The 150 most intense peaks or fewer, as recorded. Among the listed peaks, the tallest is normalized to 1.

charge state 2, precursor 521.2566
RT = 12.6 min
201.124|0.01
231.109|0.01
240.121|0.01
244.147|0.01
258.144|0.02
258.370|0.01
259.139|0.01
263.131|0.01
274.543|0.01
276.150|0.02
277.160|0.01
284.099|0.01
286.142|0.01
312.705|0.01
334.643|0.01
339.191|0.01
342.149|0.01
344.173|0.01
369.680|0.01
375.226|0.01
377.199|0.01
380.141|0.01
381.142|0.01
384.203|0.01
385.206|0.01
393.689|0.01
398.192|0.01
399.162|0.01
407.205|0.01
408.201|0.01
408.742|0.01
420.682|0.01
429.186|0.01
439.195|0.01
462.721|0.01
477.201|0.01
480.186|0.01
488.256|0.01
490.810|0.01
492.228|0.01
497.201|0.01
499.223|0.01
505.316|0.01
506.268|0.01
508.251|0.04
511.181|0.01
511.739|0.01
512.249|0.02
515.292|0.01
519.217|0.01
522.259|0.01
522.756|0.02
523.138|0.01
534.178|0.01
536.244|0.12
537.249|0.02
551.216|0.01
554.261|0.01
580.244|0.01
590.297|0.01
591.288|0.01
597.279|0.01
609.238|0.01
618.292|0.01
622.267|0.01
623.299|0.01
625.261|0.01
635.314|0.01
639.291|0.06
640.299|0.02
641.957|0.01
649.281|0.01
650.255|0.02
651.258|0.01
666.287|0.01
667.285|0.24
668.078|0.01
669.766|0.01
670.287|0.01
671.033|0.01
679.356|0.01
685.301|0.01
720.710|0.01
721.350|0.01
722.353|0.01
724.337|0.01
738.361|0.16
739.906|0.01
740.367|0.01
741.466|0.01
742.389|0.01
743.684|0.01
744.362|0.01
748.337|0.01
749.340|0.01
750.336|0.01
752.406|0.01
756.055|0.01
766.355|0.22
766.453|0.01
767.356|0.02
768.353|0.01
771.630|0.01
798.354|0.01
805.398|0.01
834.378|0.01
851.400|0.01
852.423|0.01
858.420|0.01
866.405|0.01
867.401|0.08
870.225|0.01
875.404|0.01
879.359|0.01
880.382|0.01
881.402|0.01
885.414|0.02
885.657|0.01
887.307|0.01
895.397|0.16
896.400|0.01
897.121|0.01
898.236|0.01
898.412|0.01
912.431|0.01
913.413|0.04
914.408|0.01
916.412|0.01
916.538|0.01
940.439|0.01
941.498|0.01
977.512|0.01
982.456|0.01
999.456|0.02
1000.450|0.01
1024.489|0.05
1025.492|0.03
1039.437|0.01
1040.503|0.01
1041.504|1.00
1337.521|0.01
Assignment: RSYEMVEK (prob. 0.99)
Modifications: none
Precursor mass error: +2.5 ppm
Intensity explained: 81%
Bond coverage: 7 of 7
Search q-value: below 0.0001
Residues whose order the peaks leave open: none
Matched peaks: 1041.504 (precursor), 667.285 (b5), 766.355 (b6), 895.397 (b7), 738.361 (a6), 536.244 (b4), 867.401 (y7-H2O), 639.291 (a5), 508.251 (a4), 640.299 (a5 isotope), 767.356 (b6 isotope), 258.144 (y2-H2O), 650.255 (b5-NH3), 885.414 (y7), 276.150 (y2), 512.249 (precursor-H2O++), 537.249 (b4 isotope), 375.226 (y3), 506.268 (y4), 407.205 (b3), 651.258 (b5-NH3 isotope), 649.281 (b5-H2O), 748.337 (b6-H2O), 519.217 (b4-NH3), 635.314 (y5), 749.340 (b6-H2O isotope), 439.195 (b7-H2O++), 488.256 (y4-H2O), 798.354 (y6), 896.400 (b7 isotope), 618.292 (y5-NH3), 768.353 (b6 2nd isotope)

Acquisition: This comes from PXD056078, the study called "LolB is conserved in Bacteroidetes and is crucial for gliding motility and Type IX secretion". Taxon: Flavobacterium johnsoniae. Peptides were produced with trypsin as the protease. Spectra from timsTOF Pro.